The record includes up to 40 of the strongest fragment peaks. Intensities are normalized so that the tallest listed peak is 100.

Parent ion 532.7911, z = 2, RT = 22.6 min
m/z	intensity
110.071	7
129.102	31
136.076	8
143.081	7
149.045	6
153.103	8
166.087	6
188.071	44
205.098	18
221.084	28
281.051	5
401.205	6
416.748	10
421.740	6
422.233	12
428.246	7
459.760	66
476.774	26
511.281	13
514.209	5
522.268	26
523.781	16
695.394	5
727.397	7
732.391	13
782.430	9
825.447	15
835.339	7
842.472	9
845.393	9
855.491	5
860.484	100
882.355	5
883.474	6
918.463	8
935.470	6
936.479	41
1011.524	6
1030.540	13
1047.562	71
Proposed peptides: {"KSKSKDSVW": "90%"}
Modified residues: none
Elemental formula: C47H77N13O15
Theoretical neutral mass: 1063.5662 Da
Precursor error: +1.3 ppm
Bond coverage: 2 of 8
Protein match: A-kinase anchor protein 9 (AKAP9, Q99996)
Neutral mass: 1063.568 Da
Residues whose order the peaks leave open: S2-V8
Explained peaks:
110.071	7	n/a
129.102	31	n/a
136.076	8	n/a
143.081	7	n/a
149.045	6	n/a
153.103	8	n/a
166.087	6	n/a
188.071	44	n/a
205.098	18	y(1)
221.084	28	n/a
281.051	5	n/a
401.205	6	n/a
416.748	10	n/a
421.740	6	b(8)-H2O^2
422.233	12	b(8)-NH3^2
428.246	7	n/a
459.760	66	n/a
476.774	26	n/a
511.281	13	n/a
514.209	5	n/a
522.268	26	n/a
523.781	16	precursor-H2O^2
695.394	5	n/a
727.397	7	n/a
732.391	13	n/a
782.430	9	n/a
825.447	15	n/a
835.339	7	n/a
842.472	9	b(8)-H2O
845.393	9	n/a
855.491	5	n/a
860.484	100	b(8)
882.355	5	n/a
883.474	6	n/a
918.463	8	y(8)-H2O
935.470	6	n/a
936.479	41	y(8)
1011.524	6	n/a
1030.540	13	n/a
1047.562	71	n/a

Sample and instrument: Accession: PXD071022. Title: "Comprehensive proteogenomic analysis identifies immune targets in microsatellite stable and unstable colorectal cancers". The sample was sourced from Homo sapiens. Experimental condition: material: primary tumor tissue (colon); clinical group: colorectal adenocarcinoma; extract: HLA class I peptides (W6/32 immunoprecipitation). Data were acquired on peptides that had not been treated with a protease. The mass spectrometer was Orbitrap Ascend.